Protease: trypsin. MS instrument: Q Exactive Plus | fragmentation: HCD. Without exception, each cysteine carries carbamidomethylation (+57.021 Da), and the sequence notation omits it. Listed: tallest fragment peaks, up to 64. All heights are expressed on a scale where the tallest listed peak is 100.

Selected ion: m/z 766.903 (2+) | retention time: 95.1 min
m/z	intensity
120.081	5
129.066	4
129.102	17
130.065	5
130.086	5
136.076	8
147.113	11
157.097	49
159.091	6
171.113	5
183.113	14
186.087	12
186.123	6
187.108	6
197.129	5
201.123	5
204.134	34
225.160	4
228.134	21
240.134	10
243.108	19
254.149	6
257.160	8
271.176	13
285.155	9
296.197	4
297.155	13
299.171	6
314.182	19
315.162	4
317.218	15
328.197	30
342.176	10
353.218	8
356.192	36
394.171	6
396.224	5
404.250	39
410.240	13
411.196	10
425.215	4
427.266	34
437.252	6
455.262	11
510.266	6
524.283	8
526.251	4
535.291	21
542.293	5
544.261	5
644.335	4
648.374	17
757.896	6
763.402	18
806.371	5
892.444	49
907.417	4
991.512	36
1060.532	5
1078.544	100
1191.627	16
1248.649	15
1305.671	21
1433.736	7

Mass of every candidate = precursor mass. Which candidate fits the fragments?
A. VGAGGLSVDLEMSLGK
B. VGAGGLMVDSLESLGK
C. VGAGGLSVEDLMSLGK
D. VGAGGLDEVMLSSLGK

C; VGAGGLSVEDLMSLGK. The b and y ions that match come to 18 for A, 14 for B, 20 for C and 14 for D.

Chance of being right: 99%
Assignments: 129.07 is GA internal, 129.10 is a2, 130.09 is y1-NH3, 147.11 is y1, 157.10 is b2, 171.11 is GL internal, 183.11 is LS-H2O internal, 186.09 is GAG internal, 186.12 is y2-H2O, 187.11 is y2-NH3, 201.12 is LS internal, 204.13 is y2, 228.13 is b3, 243.11 is GAGG internal, 257.16 is a4, 285.16 is b4, 299.17 is AGGL internal, 314.18 is a5, 317.22 is y3, 342.18 is b5, 404.25 is y4, 427.27 is a6, 437.25 is b6-H2O, 455.26 is b6, 524.28 is b7-H2O, 535.29 is y5, 542.29 is b7, 644.34 is y13-H2O++, 648.37 is y6, 757.90 is precursor-H2O++, 763.40 is y7, 892.44 is y8, 991.51 is y9, 1060.53 is y10-H2O, 1078.54 is y10, 1191.63 is y11, 1248.65 is y12, 1305.67 is y13, 1433.74 is y15